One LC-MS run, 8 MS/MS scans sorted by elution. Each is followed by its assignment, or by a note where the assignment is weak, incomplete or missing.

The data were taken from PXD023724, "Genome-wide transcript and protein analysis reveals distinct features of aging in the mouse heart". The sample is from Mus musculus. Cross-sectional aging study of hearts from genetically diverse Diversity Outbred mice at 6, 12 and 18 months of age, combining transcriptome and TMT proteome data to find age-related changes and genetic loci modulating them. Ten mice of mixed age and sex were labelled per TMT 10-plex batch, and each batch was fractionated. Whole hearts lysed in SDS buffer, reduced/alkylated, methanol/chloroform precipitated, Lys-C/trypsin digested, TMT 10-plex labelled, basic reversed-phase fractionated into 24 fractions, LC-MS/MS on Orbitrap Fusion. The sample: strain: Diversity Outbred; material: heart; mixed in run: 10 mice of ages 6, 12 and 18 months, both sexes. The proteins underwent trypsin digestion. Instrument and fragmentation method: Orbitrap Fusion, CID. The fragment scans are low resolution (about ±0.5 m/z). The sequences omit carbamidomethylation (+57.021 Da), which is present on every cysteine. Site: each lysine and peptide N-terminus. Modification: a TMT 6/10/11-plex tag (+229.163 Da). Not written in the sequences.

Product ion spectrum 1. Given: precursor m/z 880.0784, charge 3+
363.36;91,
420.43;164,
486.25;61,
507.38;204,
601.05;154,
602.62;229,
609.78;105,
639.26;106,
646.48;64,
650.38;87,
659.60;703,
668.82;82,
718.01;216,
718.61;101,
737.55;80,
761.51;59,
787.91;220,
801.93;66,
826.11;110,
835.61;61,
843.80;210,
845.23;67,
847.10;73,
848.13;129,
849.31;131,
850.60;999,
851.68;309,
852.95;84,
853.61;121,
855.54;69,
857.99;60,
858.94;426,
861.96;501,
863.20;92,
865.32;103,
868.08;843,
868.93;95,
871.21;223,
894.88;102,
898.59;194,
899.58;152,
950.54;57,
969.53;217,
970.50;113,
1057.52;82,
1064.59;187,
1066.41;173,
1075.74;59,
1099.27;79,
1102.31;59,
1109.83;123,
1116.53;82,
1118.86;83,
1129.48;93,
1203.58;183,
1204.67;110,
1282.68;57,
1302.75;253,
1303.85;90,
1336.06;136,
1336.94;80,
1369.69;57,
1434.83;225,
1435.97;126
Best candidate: SAYDALPSTTVVSM[Oxidation]ACCASGSTR as its M+1 isotope
Estimated confidence: confident, 99%
Peaks accounted for: 363.36 [y3] | 420.43 [y4] | 507.38 [y5] | 898.59 [y8] | 969.53 [y9] | 1116.53 [y10] | 1203.58 [y11] | 602.62 [y11 2+] | 1302.75 [y12] | 894.88 [y17 2+] | 737.55 [b5] | 850.60 [b6] | 668.82 [b11 2+] | 1434.83 [b12] | 718.01 [b12 2+] | 761.51 [b13 2+] | 950.54 [b16 2+] | 1066.41 [b18 2+] | 1109.83 [b19 2+] | 659.60 [b11-H2O 2+] | 826.11 [b14-H2O 2+] | 851.68 [b6 M+1] | 970.50 [y9 M+1] | 1204.67 [y11 M+1] | 1303.85 [y12 M+1] | 1435.97 [b12 M+1]

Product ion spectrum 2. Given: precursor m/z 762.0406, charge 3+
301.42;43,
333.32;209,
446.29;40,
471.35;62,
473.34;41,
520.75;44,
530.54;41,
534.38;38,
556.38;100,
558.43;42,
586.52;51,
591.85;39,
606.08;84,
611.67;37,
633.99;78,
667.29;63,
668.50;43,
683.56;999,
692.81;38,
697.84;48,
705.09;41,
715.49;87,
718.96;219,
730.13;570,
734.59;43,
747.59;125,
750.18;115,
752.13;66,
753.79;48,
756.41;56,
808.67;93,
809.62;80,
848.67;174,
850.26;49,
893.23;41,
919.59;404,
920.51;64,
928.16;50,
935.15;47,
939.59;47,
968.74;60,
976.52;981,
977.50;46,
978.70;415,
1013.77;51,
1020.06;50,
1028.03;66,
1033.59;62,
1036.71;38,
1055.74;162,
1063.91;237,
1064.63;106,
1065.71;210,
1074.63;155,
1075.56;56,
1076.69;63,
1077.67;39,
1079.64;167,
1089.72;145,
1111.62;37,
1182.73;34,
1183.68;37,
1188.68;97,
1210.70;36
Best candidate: not identified

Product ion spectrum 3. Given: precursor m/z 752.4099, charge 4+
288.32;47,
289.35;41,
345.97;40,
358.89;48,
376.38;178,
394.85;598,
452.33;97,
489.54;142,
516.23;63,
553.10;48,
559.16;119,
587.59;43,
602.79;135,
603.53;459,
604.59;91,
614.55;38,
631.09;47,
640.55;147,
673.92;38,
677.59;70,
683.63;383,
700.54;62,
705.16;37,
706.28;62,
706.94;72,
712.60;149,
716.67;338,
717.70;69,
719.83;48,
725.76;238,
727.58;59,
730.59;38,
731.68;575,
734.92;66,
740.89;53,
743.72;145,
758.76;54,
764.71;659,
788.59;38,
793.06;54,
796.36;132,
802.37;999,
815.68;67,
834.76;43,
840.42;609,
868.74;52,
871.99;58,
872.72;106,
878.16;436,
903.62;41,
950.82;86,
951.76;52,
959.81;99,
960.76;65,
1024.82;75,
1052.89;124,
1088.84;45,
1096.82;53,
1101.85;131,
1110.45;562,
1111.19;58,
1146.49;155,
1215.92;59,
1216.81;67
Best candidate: not identified

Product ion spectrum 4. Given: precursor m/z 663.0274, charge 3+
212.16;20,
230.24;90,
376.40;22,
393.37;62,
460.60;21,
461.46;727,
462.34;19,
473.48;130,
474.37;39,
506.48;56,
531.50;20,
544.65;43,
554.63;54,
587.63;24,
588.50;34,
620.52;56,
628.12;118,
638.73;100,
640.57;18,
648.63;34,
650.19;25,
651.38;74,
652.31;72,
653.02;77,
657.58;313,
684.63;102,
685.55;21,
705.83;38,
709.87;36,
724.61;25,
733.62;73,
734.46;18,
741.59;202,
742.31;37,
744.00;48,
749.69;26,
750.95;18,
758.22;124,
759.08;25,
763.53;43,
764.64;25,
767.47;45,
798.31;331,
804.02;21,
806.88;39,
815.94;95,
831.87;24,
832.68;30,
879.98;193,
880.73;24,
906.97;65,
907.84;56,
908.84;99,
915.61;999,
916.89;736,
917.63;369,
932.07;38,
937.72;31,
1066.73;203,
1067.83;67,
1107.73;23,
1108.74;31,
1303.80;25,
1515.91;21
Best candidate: no confident match

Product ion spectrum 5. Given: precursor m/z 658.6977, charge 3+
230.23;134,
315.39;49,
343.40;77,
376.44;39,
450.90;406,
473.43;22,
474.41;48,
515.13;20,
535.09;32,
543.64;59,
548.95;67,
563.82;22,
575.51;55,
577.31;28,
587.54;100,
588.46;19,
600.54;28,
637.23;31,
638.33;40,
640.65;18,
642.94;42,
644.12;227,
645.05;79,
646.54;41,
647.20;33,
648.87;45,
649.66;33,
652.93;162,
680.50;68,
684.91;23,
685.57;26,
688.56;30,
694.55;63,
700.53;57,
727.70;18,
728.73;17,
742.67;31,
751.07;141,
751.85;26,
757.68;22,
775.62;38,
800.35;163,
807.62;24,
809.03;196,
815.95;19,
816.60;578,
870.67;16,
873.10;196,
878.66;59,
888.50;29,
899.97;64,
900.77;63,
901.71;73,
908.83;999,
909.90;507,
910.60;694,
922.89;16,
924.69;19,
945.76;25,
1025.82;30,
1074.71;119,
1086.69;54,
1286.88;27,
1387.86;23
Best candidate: no confident match

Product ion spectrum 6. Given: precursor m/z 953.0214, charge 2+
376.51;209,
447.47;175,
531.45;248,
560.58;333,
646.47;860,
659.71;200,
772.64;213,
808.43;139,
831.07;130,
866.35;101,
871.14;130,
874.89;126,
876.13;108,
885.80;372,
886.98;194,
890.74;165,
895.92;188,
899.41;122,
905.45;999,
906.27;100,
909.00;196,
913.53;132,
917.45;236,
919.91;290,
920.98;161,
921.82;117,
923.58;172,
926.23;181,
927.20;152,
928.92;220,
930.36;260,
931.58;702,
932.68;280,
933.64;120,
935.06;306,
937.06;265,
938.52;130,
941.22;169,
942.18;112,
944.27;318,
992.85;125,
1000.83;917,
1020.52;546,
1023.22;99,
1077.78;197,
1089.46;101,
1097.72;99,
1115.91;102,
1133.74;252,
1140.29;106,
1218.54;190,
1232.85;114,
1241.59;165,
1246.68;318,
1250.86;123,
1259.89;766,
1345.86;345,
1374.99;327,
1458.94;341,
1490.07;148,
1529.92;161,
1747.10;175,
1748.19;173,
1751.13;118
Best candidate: WDDSGN[Deamidated]DIIVLAK
Estimated confidence: confident, 99%
Peaks accounted for: 376.51 [y1] | 447.47 [y2] | 560.58 [y3] | 659.71 [y4] | 772.64 [y5] | 885.80 [y6] | 1000.83 [y7] | 1115.91 [y8] | 1259.89 [y10] | 1374.99 [y11] | 1490.07 [y12] | 531.45 [b2] | 646.47 [b3] | 905.45 [b6] | 1020.52 [b7] | 1133.74 [b8] | 1246.68 [b9] | 1345.86 [b10] | 1458.94 [b11] | 1529.92 [b12] | 944.27 [parent-H2O 2+] | 886.98 [y6 M+1] | 906.27 [b6 M+1]

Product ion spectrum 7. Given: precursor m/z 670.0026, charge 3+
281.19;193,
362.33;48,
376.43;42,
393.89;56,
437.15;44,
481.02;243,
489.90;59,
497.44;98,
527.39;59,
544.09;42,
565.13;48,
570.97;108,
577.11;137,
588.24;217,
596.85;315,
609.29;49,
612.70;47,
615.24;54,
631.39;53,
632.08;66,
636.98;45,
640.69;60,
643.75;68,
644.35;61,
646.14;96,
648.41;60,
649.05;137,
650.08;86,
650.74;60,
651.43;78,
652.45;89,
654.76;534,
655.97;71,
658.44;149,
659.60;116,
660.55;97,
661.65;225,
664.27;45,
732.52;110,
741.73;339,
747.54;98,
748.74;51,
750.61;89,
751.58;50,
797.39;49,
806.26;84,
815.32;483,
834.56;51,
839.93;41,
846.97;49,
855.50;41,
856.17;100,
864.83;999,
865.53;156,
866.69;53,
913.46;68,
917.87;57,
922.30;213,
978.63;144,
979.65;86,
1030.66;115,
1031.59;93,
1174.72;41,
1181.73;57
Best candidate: APVYSGSSPVSGYFVDF
Estimated confidence: leaning, 80%
Peaks accounted for: 281.19 [y2] | 527.39 [y4] | 834.56 [y7] | 1030.66 [y9] | 497.44 [b3] | 747.54 [b5] | 978.63 [b8] | 489.90 [b8 2+] | 1174.72 [b10] | 588.24 [b10 2+] | 741.73 [b13 2+] | 815.32 [b14 2+] | 864.83 [b15 2+] | 922.30 [b16 2+] | 362.33 [y3-H2O] | 481.02 [b8-H2O 2+] | 732.52 [b13-H2O 2+] | 855.50 [b15-H2O 2+] | 979.65 [b8 M+1] | 1031.59 [y9 M+1]

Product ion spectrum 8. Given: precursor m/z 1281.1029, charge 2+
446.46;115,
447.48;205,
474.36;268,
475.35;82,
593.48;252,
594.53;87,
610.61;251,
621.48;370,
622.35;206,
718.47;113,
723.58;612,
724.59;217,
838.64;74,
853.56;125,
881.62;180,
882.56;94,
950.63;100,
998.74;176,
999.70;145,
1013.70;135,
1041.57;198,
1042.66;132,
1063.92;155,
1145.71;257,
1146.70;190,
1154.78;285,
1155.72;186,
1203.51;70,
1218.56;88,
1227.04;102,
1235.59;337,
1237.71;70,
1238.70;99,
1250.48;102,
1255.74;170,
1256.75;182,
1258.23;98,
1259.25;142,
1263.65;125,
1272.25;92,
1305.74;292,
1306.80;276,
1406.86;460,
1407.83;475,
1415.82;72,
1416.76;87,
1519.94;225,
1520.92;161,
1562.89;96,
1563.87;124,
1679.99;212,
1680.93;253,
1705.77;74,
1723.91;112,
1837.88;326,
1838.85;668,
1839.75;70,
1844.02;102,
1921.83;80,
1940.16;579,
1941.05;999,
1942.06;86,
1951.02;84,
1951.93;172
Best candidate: DEFPYCLTCFCDLYAK as its M+1 isotope
Estimated confidence: confident, 99%
Peaks accounted for: 447.48 [y2] | 610.61 [y3] | 723.58 [y4] | 838.64 [y5] | 998.74 [y6] | 1145.71 [y7] | 1305.74 [y8] | 1406.86 [y9] | 1519.94 [y10] | 1679.99 [y11] | 1940.16 [y13] | 474.36 [b2] | 621.48 [b3] | 718.47 [b4] | 881.62 [b5] | 1041.57 [b6] | 1154.78 [b7] | 1255.74 [b8] | 1415.82 [b9] | 1562.89 [b10] | 1837.88 [b12] | 1951.02 [b13] | 1237.71 [b8-H2O] | 1705.77 [b11-NH3] | 446.46 [a2] | 853.56 [a5] | 1013.70 [a6] | 593.48 [a3 or y3-NH3] | 475.35 [b2 M+1] | 724.59 [y4 M+1] | 882.56 [b5 M+1] | 1042.66 [b6 M+1] | 1146.70 [y7 M+1] | 1155.72 [b7 M+1] | 1306.80 [y8 M+1] | 1407.83 [y9 M+1] | 1520.92 [y10 M+1] | 1680.93 [y11 M+1]